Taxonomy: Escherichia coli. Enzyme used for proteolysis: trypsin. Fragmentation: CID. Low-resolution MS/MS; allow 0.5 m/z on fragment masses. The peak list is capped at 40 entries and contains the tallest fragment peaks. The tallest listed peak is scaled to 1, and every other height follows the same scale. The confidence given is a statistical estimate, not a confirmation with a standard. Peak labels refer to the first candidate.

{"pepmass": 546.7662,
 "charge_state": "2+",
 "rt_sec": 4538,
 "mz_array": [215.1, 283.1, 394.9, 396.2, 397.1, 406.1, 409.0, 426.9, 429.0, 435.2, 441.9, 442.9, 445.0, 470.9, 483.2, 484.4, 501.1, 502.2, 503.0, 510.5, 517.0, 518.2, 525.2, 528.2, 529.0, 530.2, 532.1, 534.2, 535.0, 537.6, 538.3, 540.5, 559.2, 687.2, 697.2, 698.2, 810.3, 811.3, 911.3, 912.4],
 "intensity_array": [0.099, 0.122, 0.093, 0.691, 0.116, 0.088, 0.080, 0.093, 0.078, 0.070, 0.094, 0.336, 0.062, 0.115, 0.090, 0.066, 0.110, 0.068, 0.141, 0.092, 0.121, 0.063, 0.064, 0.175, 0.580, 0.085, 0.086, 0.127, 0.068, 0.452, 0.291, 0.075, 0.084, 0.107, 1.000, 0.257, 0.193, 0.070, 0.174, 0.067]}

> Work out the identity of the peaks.
283.1 -> y2 +TY; 396.2 -> y3 +I; 559.2 -> y4 +Y; 687.2 -> y6 +AG; 406.1 -> b3 +LYE; 534.2 -> b5 +AG; 697.2 -> b6 +Y; 810.3 -> b7 +I; 911.3 -> b8 +T; 537.6 -> precursor-H2O++; 397.1 -> y3 iso1; 698.2 -> b6 iso1; 811.3 -> b7 iso1; 912.4 -> b8 iso1

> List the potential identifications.
LYEAGYITY 0.98

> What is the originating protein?
DNA topoisomerase 1 (topA, P06612), residues 311 to 319.

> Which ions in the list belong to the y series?
y2, y3, y4 and y6.

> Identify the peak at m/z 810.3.
At m/z 810.3: b7, corresponding to the first 7 residues (LYEAGYI), charge 1+.